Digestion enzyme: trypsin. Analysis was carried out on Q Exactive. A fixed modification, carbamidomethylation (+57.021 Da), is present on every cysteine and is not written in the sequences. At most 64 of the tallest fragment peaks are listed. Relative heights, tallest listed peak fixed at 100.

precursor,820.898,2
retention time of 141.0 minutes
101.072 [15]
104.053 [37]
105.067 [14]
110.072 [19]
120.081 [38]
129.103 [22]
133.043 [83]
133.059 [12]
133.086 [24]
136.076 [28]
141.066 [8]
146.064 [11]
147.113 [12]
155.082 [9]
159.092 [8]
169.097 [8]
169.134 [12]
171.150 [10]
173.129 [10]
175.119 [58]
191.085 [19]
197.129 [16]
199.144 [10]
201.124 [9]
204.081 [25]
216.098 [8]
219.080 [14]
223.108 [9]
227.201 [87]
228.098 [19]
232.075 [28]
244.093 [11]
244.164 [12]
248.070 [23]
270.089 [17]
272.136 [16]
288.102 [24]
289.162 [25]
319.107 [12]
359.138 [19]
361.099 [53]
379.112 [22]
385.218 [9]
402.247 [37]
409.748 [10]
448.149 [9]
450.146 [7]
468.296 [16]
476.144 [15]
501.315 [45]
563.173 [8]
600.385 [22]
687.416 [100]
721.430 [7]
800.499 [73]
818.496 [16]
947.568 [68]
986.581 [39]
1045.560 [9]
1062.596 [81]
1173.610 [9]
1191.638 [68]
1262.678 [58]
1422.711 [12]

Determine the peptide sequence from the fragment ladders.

Charge 2+ and m/z 820.898 put the neutral mass of the precursor at 1639.781 Da.

y ladder (C-terminus first), start = water + proton (19.018):
y1 175.119: +156.101 = R
y2 289.162: +114.043 = N
y3 402.247: +113.085 = L/I
y4 501.315: +99.068 = V
y5 600.385: +99.070 = V
y6 687.416: +87.031 = S
y7 800.499: +113.083 = L/I
y8 947.568: +147.069 = F
y9 1062.596: +115.028 = D
y10 1191.638: +129.042 = E
y11 1262.678: +71.040 = A
y12 1422.711: +160.033 = C(+57.02)
MH+ exceeds the last y ion by 218.08, corresponding to a gap that may be A + M(+15.99), or M + S (this step gives no order)

Series: b; read from: N-terminus; start: a proton (1.007):
b2 219.080: +218.073 = a gap that may be A + M(+15.99), or M + S (this step gives no order)
b3 379.112: +160.032 = C(+57.02)
b4 450.146: +71.034 = A

These singly charged ions give only part of the sequence: [gap 218.073]CAEDFLSVVLNR. Read L as L or I.

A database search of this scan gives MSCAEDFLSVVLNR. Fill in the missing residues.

- MS: calculated 218.073, observed 218.073
Total: 1639.770 Da calculated, 1639.781 Da from the precursor.

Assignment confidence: 99%
Annotation:
104.053 immonium M
120.081 immonium F
133.043 immonium C(cam)
171.150 internal VV-CO
173.129 internal LS-CO
175.119 y1
191.085 a2
199.144 internal VV
201.124 internal LS
204.081 internal CA-CO
219.080 b2
232.075 internal CA
248.070 internal SC
272.136 y2-NH3
289.162 y2
319.107 internal SCA
361.099 b3-H2O
379.112 b3
385.218 y3-NH3
402.247 y3
448.149 internal SCAE
450.146 b4
476.144 internal CAED
501.315 y4
600.385 y5
687.416 y6
800.499 y7
947.568 y8
1045.560 y9-NH3
1062.596 y9
1191.638 y10
1262.678 y11
1422.711 y12